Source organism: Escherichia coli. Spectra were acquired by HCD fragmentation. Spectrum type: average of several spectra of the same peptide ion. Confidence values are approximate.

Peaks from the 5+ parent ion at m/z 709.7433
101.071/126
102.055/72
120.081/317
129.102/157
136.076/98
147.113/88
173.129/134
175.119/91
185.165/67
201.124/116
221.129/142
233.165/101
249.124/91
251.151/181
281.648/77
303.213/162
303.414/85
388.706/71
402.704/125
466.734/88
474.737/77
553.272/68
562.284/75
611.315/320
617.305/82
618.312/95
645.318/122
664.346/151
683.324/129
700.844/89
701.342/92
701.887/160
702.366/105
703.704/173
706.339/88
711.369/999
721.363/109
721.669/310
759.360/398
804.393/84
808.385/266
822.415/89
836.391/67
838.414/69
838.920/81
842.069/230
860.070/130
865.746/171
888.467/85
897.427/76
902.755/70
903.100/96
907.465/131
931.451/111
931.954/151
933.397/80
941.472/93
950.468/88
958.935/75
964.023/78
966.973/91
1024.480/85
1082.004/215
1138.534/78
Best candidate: LHINADGTQATFIDDAGEQKWAVDSIADC[+57.0215]ARR (0.99)
Modified residues: carbamidomethylation on C29; Elemental formula: C150H234N46O52S; Theoretical neutral mass: 3543.6801 Da; Intensity explained: 56%; Residues the ladder does not order: L1-H2, I3-D6, G17-E18, Q19-W21, A22-D24, S25-D28, C29-R31
Fragment ions:
101.071: Imm-Q
102.055: Imm-E
120.081: Imm-F
173.129: int. SI-28
175.119: y(1)
201.124: int. SI
221.129: int. TF-28
249.124: int. TF
251.151: b(2)
281.648: y(4)^2+
402.704: b(8)-18^2+
466.734: b(9)-18^2+
474.737: y(8)^2+
553.272: b(11)-17^2+
562.284: y(4)
617.305: y(11)^2+
664.346: b(6)
683.324: y(18)^3+
701.342: y(12)-18^2+
706.339: prec-17^5+
721.363: b(7)
721.669: y(19)^3+
759.360: y(20)^3+
804.393: b(8)-18
808.385: y(21)^3+
822.415: b(8)
838.414: y(14)^2+
838.920: y(14)^2+ 13C
842.069: y(22)^3+
865.746: y(23)^3+
931.451: y(16)^2+
931.954: y(16)^2+ 13C
950.468: b(9)
966.973: y(17)^2+
1024.480: y(18)^2+
1082.004: y(19)^2+
1138.534: y(20)^2+